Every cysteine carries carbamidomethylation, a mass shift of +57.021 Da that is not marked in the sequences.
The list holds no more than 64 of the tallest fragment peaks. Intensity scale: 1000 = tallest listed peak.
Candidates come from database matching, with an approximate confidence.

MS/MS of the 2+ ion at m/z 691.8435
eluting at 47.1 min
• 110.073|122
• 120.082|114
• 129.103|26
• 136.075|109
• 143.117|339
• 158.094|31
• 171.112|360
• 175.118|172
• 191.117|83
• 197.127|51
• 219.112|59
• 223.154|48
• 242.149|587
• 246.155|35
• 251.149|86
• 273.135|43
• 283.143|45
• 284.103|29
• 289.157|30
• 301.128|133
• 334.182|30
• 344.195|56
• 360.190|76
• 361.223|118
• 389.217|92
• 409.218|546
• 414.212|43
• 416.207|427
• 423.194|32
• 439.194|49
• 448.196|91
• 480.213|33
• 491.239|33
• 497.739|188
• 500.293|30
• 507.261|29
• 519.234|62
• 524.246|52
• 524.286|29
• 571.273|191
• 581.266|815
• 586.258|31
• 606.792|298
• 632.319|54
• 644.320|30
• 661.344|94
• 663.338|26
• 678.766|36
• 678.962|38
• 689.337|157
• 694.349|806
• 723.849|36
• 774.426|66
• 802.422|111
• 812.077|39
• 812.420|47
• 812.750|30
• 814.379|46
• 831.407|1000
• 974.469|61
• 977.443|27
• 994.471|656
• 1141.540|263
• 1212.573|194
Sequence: GIAFYHLGDYAR
Confidence: confident, 99%
Not ruled out: nothing close
Modifications: none | Chemical formula: C65H91N17O17 | Calculated monoisotopic mass: 1381.6779 Da | Mass error: -3.9 ppm | Cleavages seen: 11 of 11 | Protein match: Tetratricopeptide repeat protein 9B (TTC9B, Q8N6N2) | Residues: 178-189 | Taxon: Homo sapiens | Measured neutral mass: 1381.672 Da | Order not shown by the fragments: none
Marked peaks:
ion	m/z
y1	175.118
y2	246.155
y3	409.218
y4	524.246
y5	581.266
y6	694.349
y7	831.407
y7 2+	416.207
y8	994.471
y8 2+	497.739
y9	1141.540
y9 2+	571.273
y10	1212.573
y10 2+	606.792
y11 2+	663.338
b2	171.112
b3	242.149
b4	389.217
b6	689.337
b7	802.422
b9	974.469
y1-NH3	158.094
y7-NH3	814.379
y8-NH3	977.443
a2	143.117
a4	361.223
a6	661.344
a7	774.426
AF-CO internal	191.117
AF internal	219.112
HL-CO internal	223.154
HL internal	251.149
YH-CO internal	273.135
YH internal	301.128
YHL internal	414.212
HLGD internal	423.194
FYH internal	448.196
AFYH internal	519.234
imm. H	110.073
imm. F	120.082
imm. Y	136.075

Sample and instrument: Source organism: Homo sapiens. MS/MS fragmentation: HCD.